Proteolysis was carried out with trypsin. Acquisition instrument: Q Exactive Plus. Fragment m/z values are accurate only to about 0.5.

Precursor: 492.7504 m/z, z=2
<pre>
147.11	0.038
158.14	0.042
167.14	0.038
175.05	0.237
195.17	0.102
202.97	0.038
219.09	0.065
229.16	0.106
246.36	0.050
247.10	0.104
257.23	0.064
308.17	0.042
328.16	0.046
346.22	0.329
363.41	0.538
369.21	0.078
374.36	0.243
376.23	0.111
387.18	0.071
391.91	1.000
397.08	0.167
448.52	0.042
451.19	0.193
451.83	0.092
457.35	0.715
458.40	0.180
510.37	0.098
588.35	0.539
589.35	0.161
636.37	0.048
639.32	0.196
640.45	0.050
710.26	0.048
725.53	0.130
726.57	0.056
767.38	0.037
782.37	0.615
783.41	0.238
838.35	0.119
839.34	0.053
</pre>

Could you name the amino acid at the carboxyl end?
Residue: lysine (K).

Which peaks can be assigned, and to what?
y1 at 147.11; a2 at 175.05; b2 at 202.97; y5-H2O(2+) at 229.16; y3-H2O at 257.23; y4-H2O at 328.16; y4 at 346.22; y7(2+) at 363.41; a4 at 369.21; y8(2+) at 391.91; b4 at 397.08; y9(2+) at 457.35; b5 at 510.37; y6 at 588.35; y6 iso1 at 589.35; b6 at 639.32; b6 iso1 at 640.45; b7 at 710.26; y7 at 725.53; y7 iso1 at 726.57; b8 at 767.38; y8 at 782.37; y8 iso1 at 783.41; b9 at 838.35; b9 iso1 at 839.34

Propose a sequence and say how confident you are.
AMGHIEAGAK (confidence 99%)

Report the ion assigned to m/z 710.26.
The peak at m/z 710.26 comes from b7, that is, the first 7 residues (AMGHIEA), charge 1+.

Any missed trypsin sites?
Zero.